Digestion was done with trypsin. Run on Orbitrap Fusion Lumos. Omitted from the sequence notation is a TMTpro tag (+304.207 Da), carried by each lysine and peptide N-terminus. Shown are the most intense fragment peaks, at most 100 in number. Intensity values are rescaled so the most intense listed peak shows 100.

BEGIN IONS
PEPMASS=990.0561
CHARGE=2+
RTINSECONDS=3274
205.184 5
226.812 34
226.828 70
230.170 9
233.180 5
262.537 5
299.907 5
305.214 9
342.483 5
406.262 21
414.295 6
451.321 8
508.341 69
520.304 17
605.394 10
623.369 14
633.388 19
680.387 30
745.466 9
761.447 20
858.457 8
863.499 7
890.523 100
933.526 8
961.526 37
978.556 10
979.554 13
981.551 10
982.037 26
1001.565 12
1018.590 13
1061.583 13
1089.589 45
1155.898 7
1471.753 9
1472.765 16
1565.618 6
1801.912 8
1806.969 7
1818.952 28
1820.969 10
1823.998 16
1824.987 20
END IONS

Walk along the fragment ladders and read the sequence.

The neutral mass calculated from the precursor m/z 990.0561 and charge 2+ is 1978.098 Da.

y series (read from the C-terminus; start 19.018, water plus a proton):
y1 451.321: +432.303 = K(+304.21)
y2 508.341: +57.020 = G
y3 623.369: +115.028 = a mass that would fit D
y4 680.387: +57.018 = G
y6 890.523: +210.136 = tentatively L/I + P, order unknown
y7 1018.590: +128.067 = Q
Between the last y ion and the whole peptide (MH+): 960.51 = residues not identified by this step

b series, N-terminal residue first, counted from a proton (1.007):
b1 406.262: +405.255 = T with the terminal +304.21
b2 520.304: +114.042 = N
b3 633.388: +113.084 = L/I
b4 761.447: +128.059 = Q
b6 961.526: +200.079 = tentatively A + E, or C + P, order unknown
b7 1089.589: +128.063 = Q

That gives TNLQ{200.079}Q{210.136}G{115.028}GK; these steps do not settle the rest. L is written for L/I.

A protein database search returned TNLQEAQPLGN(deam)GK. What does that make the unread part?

200.079: EA, 200.080 by calculation
210.136: PL, 210.137 by calculation
115.028: N(deam), 115.027 by calculation
Peptide mass: 1978.098 Da (calculated).

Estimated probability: 99%
Annotated peaks: {"whole tag": 305.21, "b1": 406.26, "y1": 451.32, "y2": 508.34, "b2": 520.30, "a3": 605.39, "y3": 623.37, "b3": 633.39, "y4": 680.39, "b4": 761.45, "y6": 890.52, "a6": 933.53, "b6": 961.53, "precursor-NH3²⁺": 981.55, "y7-NH3": 1001.57, "y7": 1018.59, "a7": 1061.58, "b7": 1089.59, "b11": 1471.75, "b11+i": 1472.77}